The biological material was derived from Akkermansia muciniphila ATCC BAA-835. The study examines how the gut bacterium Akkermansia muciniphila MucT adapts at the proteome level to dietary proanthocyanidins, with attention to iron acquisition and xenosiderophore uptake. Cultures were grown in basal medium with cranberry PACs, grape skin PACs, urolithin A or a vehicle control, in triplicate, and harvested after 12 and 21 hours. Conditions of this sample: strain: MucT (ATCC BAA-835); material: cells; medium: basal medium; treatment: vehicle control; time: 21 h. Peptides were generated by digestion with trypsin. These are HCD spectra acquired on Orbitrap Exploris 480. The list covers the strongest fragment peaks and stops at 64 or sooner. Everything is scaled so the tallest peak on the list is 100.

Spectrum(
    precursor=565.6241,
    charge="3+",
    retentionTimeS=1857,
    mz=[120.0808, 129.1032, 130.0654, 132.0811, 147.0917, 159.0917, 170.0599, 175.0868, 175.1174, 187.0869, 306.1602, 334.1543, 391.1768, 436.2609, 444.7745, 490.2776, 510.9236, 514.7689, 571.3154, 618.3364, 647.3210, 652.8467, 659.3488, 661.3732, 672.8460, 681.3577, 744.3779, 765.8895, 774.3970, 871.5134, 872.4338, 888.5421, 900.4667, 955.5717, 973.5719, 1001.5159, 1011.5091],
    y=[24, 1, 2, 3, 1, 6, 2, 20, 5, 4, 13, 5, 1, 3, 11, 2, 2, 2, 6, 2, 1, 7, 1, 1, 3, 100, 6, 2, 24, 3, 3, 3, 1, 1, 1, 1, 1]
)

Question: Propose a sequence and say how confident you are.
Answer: FWGYLRQPGQTWR (prob. 0.99)

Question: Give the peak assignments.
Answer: 175.1174 = y1+; 647.3210 = y5+; 744.3779 = y6+; 872.4338 = y7+; 514.7689 = y8++; 571.3154 = y9++; 652.8467 = y10++; 681.3577 = y11++; 774.3970 = y12++; 334.1543 = b2+; 391.1768 = b3+; 1011.5091 = y8-NH3+; 672.8460 = y11-NH3++; 765.8895 = y12-NH3++; 306.1602 = a2+; 490.2776 = int. GYLR; 120.0808 = imm(F); 159.0917 = imm(W)